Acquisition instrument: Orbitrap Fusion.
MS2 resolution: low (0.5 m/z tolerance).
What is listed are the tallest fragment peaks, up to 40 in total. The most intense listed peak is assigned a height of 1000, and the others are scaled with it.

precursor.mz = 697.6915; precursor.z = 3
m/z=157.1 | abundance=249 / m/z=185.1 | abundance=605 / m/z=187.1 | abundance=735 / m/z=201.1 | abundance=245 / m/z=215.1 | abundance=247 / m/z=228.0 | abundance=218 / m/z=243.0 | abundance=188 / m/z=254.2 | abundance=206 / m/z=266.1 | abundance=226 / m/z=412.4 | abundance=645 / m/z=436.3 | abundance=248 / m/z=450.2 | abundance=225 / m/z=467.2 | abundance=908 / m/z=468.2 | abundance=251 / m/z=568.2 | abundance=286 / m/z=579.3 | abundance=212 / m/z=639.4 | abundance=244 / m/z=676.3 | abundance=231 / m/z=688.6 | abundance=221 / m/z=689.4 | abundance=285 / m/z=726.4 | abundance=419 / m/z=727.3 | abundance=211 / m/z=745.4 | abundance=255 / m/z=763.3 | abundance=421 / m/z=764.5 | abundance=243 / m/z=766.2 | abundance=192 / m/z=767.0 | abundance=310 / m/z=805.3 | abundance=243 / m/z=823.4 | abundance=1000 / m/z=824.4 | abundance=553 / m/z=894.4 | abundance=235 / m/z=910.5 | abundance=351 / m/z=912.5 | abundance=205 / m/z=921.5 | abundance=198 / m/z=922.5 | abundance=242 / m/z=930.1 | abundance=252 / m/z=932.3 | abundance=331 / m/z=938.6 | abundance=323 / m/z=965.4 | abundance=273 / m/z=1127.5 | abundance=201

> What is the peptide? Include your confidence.
SPHQLLSPSSFSPSATPSQK(+8)
Confidence: 99%

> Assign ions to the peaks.
| m/z | ion |
|---|---|
| 823.4 | y_8 |
| 467.2 | y_4 |
| 412.4 | y_8²⁺ |
| 185.1 | b_2 |
| 824.4 | y_8 M+1 |
| 763.3 | b_7 |
| 726.4 | y_7 |
| 910.5 | y_9 |
| 568.2 | y_5 |
| 745.4 | b_7-H2O |
| 468.2 | y_4 M+1 |
| 157.1 | a_2 |
| 639.4 | y_6 |
| 764.5 | b_7 M+1 |
| 805.3 | y_8-H2O |
| 676.3 | b_6 |
| 266.1 | y_2-NH3 |
| 450.2 | b_4 |
| 727.3 | y_7 M+1 |
| 1127.5 | y_11-NH3 |

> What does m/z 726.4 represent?
m/z 726.4 is labelled y_7, which refers to the last 7 residues (SATPSQK), charge 1+.

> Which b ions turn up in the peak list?
b2, b4, b6 and b7.

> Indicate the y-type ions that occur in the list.
y4, y5, y6, y7, y8 and y9.

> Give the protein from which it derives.
DNA polymerase alpha subunit B (POLA2, Q14181), residues 141 to 160.